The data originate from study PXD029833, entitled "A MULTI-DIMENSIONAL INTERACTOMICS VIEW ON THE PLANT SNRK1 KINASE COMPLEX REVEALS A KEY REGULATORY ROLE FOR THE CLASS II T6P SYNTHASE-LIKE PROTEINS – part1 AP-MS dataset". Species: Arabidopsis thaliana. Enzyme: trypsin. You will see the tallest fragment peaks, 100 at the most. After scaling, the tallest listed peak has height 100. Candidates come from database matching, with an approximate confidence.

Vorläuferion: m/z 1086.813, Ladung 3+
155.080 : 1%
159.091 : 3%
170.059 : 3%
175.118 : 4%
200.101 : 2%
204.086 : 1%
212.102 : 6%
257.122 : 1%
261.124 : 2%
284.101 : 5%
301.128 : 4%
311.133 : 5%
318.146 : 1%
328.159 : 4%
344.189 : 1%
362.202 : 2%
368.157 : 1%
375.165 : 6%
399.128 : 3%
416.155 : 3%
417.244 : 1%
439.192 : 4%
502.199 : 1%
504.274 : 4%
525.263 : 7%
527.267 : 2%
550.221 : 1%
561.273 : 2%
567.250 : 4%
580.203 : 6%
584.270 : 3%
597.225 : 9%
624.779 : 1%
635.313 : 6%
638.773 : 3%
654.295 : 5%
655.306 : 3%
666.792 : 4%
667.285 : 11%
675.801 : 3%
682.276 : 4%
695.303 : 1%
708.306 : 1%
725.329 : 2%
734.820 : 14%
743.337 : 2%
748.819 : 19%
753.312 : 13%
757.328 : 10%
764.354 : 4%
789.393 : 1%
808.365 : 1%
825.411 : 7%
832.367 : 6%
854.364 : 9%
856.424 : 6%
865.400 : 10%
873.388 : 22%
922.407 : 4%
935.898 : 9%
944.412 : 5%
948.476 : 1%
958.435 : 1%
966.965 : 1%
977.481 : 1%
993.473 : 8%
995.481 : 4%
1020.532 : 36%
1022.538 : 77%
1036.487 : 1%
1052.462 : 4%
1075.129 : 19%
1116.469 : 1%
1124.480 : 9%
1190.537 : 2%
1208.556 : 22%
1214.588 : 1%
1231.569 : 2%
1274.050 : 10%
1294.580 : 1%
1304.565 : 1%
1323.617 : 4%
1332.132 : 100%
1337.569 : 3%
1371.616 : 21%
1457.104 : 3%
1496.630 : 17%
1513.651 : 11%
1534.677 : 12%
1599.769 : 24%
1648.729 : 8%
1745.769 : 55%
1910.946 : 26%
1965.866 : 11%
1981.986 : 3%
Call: QAQQQQHYGSHGYPNYYQSQTEMSLER (confidence 0.99)
Chemical formula: C139H200N42O48S | Explained intensity: 48% | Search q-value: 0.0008 | Observed mass: 3257.417 Da
Peaks accounted for:
y1	175.118
b2	200.101
int PN	212.102
int QQ	257.122
int YP	261.124
int HY	301.128
b3-NH3	311.133
b3	328.159
int YPN	375.165
y3	417.244
b4-NH3	439.192
y4	504.274
b5-NH3	567.250
b5	584.270
y5	635.313
b11-NH3++	638.773
b12-H2O++	666.792
b12-NH3++	667.285
b12++	675.801
b6-NH3	695.303
b13-NH3++	748.819
int PNYYQS	753.312
b13++	757.328
y6	764.354
b7-NH3	832.367
b15-NH3++	854.364
y7	865.400
y14++	873.388
b16-NH3++	935.898
b16++	944.412
y8	993.473
b9-NH3	1052.462
b19-H2O++	1124.480
y10-H2O	1190.537
y10	1208.556
y21++	1274.050
y11	1371.616
y24-H2O++	1457.104
b13-NH3	1496.630
b13	1513.651
y12	1534.677
y13	1648.729
y14	1745.769
y16	1965.866